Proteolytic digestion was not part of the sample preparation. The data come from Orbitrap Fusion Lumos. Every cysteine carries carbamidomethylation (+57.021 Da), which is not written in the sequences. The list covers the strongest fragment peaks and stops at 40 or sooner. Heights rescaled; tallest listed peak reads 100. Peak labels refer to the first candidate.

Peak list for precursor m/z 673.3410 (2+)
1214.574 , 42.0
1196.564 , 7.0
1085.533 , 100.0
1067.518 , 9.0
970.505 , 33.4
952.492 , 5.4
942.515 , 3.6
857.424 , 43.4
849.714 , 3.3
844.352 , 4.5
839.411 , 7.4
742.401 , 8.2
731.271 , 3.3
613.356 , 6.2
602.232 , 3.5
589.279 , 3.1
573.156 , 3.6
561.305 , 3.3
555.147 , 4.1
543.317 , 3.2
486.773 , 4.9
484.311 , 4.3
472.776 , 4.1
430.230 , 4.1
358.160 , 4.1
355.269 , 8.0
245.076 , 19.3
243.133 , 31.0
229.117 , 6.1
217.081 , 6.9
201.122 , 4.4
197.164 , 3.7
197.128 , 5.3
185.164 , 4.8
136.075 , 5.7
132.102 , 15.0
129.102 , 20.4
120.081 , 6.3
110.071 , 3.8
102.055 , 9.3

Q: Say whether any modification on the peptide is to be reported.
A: No modifications to list.

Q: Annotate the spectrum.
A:
y1	132.102
b3	355.269
b4	484.311
b5	613.356
b6	742.401
b7	857.424
b8	970.505
b9	1085.533
b10	1214.574
y2-H2O	243.133
y3-H2O	358.160
y7-H2O	844.352
b7-H2O	839.411
b8-H2O	952.492
b9-H2O	1067.518
b10-H2O	1196.564
a8	942.515
internal DL-CO	201.122
internal ED-CO	217.081
internal DL	229.117
internal ED	245.076
Imm-E	102.055

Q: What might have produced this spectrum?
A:
* KLLEEEDLDEL	firm

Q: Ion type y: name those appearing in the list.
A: y1.